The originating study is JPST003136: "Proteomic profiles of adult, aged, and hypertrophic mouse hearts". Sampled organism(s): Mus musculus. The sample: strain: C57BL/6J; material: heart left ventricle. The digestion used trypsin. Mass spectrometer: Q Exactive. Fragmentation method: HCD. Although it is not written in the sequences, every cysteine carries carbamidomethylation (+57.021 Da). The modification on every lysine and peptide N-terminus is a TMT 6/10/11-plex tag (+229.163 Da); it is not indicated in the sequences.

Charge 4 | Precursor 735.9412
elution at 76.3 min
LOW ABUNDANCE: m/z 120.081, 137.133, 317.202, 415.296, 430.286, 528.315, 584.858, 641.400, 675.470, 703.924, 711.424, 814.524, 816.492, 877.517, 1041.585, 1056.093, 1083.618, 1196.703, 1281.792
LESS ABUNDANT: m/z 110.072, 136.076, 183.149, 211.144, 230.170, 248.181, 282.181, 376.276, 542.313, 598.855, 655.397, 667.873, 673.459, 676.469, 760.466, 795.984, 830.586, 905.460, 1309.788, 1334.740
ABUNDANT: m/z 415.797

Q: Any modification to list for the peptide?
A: Modifications to report: none.

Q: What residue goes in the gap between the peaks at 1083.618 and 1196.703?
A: The gap equals 113.085 and corresponds to leucine or isoleucine (L/I), which has a residue mass of 113.084.

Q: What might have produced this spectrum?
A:
- MLRPLNELLPLAYIEDPKK, 90%

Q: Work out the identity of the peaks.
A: 376.276 [y1], 830.586 [y3], 415.797 [y3++], 711.424 [y8++], 816.492 [y10++], 1083.618 [b7], 542.313 [b7++], 1196.703 [b8], 598.855 [b8++], 1309.788 [b9], 655.397 [b9++], 703.924 [b10++], 760.466 [b11++], 795.984 [b12++], 877.517 [b13++], 1056.093 [b16++], 1281.792 [a9], 183.149 [internal-PL-CO], 211.144 [internal-PL], 282.181 [internal-PLA], 136.076 [immonium Y], 230.170 [whole tag]

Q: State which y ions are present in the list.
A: y1, y3, y8 and y10.